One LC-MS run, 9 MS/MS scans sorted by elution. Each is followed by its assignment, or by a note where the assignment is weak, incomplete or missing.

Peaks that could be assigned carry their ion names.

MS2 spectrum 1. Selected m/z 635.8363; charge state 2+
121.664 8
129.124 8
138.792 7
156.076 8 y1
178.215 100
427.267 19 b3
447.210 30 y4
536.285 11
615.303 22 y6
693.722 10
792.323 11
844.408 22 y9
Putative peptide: ALK[+114.0429]ASAPAPGHH 90%
Modified residues: a diglycine remnant of ubiquitin on K3
Calculated monoisotopic mass: 1269.6578 Da
Precursor mass error: +0.2 ppm
Explained intensity: 39%
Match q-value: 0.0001
Order taken from the database: A1-K3, A4-A6, P7-A8, P9-H11

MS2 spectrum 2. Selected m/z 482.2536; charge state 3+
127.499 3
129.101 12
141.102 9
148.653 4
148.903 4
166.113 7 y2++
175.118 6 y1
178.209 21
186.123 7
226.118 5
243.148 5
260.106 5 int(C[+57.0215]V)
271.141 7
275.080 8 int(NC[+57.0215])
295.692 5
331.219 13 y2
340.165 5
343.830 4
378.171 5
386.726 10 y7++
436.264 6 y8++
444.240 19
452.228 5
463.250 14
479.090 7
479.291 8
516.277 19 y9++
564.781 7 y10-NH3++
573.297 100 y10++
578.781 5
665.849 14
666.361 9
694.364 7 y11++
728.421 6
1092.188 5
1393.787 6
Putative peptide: GK[+114.0429]NC[+57.0215]VAIAADRR 99%
Modified residues: a diglycine remnant of ubiquitin on K2 and carbamidomethylation on C4
Calculated monoisotopic mass: 1443.7365 Da
Precursor mass error: +1.7 ppm
Explained intensity: 49%
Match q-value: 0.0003
Order taken from the database: A6-D10

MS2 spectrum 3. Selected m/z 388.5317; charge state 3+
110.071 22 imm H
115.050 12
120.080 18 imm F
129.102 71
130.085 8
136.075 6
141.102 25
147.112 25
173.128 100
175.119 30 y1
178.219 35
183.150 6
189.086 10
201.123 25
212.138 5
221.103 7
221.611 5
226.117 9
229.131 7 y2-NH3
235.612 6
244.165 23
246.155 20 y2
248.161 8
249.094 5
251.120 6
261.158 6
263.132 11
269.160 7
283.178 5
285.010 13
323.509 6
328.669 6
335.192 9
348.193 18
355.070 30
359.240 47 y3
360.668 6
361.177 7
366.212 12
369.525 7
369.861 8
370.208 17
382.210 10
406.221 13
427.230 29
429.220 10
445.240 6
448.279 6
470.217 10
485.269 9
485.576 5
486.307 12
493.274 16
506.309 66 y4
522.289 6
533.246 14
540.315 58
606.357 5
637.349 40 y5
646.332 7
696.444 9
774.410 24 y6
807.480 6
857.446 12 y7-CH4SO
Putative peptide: K[+114.0429]M[+15.9949]HMFIAR 99%
Modified residues: a diglycine remnant of ubiquitin on K1 and oxidation on M2
Calculated monoisotopic mass: 1162.5740 Da
Precursor mass error: -0.6 ppm
Explained intensity: 26%
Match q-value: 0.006
Order taken from the database: K1-M2

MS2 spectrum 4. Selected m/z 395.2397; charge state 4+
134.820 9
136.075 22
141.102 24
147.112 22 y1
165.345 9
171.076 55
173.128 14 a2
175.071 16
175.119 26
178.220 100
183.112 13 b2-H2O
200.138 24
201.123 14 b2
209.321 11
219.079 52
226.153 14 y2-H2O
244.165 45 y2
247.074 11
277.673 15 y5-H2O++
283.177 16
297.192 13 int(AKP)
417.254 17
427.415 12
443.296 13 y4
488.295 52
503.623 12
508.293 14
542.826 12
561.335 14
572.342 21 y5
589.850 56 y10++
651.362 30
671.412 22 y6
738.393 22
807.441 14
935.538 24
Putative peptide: LSAKPPAK[+114.0429]VEAKPK 90% / LSAK[+114.0429]PPAKVEAKPK 5%
Modified residues: a diglycine remnant of ubiquitin on K8
Calculated monoisotopic mass: 1576.9301 Da
Precursor mass error: -0.2 ppm
Explained intensity: 31%
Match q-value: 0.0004
Order taken from the database: L1-S2, A3-K4, P5-K8, A11-K12

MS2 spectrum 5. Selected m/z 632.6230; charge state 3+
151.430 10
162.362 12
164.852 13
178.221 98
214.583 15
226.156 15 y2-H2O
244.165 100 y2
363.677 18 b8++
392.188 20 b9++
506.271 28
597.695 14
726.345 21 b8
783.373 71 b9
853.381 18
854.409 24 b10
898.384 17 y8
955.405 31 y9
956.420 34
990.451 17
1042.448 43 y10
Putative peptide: K[+114.0429]SPGGAGGGASGDGGFYDPK 90%
Modified residues: a diglycine remnant of ubiquitin on K1
Calculated monoisotopic mass: 1894.8446 Da
Precursor mass error: +1.4 ppm
Explained intensity: 58%
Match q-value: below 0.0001
Order taken from the database: K1-G8, D13-D18, P19-K20

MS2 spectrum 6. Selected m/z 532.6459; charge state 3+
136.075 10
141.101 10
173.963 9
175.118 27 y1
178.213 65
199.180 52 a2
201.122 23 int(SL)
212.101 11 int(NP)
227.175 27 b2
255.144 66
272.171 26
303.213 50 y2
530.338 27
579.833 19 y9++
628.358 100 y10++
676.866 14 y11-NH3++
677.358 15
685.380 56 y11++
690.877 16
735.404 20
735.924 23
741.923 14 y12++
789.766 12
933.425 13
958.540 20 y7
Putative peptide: LLNPSLQK[+114.0429]VADKR 98%
Modified residues: a diglycine remnant of ubiquitin on K8
Calculated monoisotopic mass: 1594.9155 Da
Precursor mass error: +0.2 ppm
Explained intensity: 57%
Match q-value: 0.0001
Order taken from the database: S5-L6, Q7-D11

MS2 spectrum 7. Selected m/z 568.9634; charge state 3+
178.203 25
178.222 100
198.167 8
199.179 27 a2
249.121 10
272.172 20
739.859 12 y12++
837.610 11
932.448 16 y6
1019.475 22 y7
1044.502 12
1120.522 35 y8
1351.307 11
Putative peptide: LLGSTLTSEEK[+114.0429]QER 90%
Modified residues: a diglycine remnant of ubiquitin on K11
Calculated monoisotopic mass: 1703.8690 Da
Precursor mass error: -0.4 ppm
Explained intensity: 36%
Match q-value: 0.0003
Order taken from the database: G3-L6, E9-R14

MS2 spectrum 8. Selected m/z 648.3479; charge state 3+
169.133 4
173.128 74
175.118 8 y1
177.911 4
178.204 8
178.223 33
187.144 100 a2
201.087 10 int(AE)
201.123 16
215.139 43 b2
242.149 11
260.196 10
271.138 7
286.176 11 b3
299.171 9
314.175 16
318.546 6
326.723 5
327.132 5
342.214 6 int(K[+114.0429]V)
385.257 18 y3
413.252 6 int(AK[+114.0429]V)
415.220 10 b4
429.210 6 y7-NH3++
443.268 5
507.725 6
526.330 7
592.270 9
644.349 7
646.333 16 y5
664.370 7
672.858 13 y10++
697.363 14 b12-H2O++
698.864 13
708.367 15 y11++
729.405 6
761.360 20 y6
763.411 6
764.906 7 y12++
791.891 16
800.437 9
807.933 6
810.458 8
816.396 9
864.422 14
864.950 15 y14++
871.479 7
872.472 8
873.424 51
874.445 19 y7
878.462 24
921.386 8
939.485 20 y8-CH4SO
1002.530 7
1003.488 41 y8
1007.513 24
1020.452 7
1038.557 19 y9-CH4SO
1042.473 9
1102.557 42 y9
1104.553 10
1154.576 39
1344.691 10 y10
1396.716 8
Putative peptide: TLAEIAK[+114.0429]VELDNM[+15.9949]PLR 99%
Modified residues: a diglycine remnant of ubiquitin on K7 and oxidation on M13
Calculated monoisotopic mass: 1942.0194 Da
Precursor mass error: +1.3 ppm
Explained intensity: 47%
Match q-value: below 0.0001
Order taken from the database: T1-L2, N12-M13, P14-L15

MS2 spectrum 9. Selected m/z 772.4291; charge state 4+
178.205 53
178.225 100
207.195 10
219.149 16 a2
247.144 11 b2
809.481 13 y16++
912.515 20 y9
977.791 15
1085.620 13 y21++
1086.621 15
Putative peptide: VFIDQNLSPGK[+114.0429]GVVSLVAVHPSTVNPLGK 60% / other 40%

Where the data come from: Species sampled: Homo sapiens. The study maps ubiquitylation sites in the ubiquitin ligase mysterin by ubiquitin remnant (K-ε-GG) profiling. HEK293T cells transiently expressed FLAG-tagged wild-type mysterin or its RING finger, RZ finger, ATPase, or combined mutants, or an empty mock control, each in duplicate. The sample: strain: HEK293T; material: cells; genotype: mysterin RING finger mutant (H4014N) overexpression; extract: K-ε-GG ubiquitin remnant peptide enrichment. Cleaved with trypsin. Which instrument and fragmentation? Orbitrap Fusion Lumos and HCD.